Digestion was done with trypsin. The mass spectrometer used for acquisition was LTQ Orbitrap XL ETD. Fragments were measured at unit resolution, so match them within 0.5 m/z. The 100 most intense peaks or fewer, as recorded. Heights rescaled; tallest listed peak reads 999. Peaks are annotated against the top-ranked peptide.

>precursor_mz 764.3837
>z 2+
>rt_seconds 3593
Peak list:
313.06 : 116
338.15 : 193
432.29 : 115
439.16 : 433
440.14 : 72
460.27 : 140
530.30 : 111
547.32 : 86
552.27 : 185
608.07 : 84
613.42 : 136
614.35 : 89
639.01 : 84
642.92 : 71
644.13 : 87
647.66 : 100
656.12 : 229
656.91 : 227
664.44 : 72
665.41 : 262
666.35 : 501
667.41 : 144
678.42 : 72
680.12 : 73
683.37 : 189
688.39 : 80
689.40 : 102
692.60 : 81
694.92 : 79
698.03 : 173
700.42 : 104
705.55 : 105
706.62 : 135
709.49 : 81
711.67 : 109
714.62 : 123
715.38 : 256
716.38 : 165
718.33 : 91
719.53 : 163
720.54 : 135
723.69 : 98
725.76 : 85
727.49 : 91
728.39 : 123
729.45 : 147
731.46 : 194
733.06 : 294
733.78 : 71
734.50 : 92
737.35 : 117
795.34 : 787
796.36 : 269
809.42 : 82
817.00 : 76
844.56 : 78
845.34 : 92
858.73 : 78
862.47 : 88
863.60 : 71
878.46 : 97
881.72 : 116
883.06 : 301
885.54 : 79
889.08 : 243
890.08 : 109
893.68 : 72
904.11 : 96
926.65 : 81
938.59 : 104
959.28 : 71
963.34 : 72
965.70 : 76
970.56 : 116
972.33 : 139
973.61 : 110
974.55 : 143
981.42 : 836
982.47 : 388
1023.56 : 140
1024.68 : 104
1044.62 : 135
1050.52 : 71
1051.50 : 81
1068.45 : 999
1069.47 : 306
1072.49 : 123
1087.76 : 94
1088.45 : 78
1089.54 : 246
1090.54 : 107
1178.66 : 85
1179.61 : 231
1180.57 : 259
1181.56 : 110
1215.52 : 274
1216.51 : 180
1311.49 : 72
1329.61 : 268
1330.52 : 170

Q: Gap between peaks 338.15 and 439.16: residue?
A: The difference is 101.01, which corresponds to threonine (T), residue mass 101.05.

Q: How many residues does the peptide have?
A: Peptide length = 12 residues.

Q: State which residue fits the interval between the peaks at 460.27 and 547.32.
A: Measured gap 87.05 versus residue mass 87.03: a match to serine (S).

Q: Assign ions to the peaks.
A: y2 +YR (338.15); y3 +T (439.16); y4 +L (552.27); y5 +N (666.35); y6 +E (795.34); y7 +W (981.42); y8 +S (1068.45); y9 +F (1215.52); y10 +N (1329.61); y10^2 (665.41); b3 +VVN (313.06); b4 +F (460.27); b5 +S (547.32); b9 (1089.54); y7-H2O (963.34); y8-H2O (1050.52); y10-H2O (1311.49); b5-NH3 (530.30); b7-NH3 (845.34); b8-NH3 (959.28); b9-NH3 (1072.49); a4 (432.29); y3 M+1 (440.14); y5 M+1 (667.41); y6 M+1 (796.36); y7 M+1 (982.47); y8 M+1 (1069.47); b9 M+1 (1090.54); y9 M+1 (1216.51); y10 M+1 (1330.52)

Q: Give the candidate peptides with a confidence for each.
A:
* VVNFSWENLTYR | 99%